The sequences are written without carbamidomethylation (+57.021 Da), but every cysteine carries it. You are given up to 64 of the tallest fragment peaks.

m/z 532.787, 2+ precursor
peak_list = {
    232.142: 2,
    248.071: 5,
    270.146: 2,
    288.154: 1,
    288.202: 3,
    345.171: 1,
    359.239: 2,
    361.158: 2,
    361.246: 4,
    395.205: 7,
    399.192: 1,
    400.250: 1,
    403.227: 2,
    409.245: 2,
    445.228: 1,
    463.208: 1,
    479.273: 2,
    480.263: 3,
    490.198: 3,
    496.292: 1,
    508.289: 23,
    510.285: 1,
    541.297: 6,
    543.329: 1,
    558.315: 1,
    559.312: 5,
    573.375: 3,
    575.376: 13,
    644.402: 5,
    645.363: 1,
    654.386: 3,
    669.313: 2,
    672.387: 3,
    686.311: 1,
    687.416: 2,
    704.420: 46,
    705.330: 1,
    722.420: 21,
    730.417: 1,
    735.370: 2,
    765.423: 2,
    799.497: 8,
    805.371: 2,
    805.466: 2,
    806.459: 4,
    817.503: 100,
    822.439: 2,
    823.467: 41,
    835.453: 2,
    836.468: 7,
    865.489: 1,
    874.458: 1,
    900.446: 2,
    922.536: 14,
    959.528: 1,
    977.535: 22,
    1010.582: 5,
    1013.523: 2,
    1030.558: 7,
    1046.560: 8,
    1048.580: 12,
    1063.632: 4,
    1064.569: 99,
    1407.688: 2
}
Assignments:
y3 +TLK	361.25
y4 +K(+86.04)	575.38
y5 +E	704.42
y6 +L	817.50
y7 +C	977.54
b2 +SC	248.07
b3 +L	361.16
b4 +E	490.20
b6 +K(+86.04)T	805.37
y6-H2O	799.50
y6-H2O 2+	400.25
y7-H2O	959.53
y7-H2O 2+	480.26
b7-H2O	900.45
precursor	1064.57
internal EK(+86.04)T	445.23
internal LEK(+86.04)T	558.32
Putative IDs:
1. SCLEK(+86.04)TLK [90%]
Formula: C45H81N11O16S | Monoisotopic mass: 1063.5583 Da | Bond coverage: 6 of 7 | Source protein: 3-alpha-hydroxysteroid dehydrogenase type 1 (Akr1c14, Q91WT7) | Protein positions: 97-104 | Protein's organism: Mus musculus | Order not fixed by the main ion series: L7-K8

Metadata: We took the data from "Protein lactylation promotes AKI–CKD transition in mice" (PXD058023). Sample origin: Mus musculus. The sample: material: kidney. The protein sample was treated with trypsin for digestion. Mass spectrometer used: timsTOF Pro. The peak lists were processed by MaxQuant, which moves fragments of known charge to their 1+ m/z.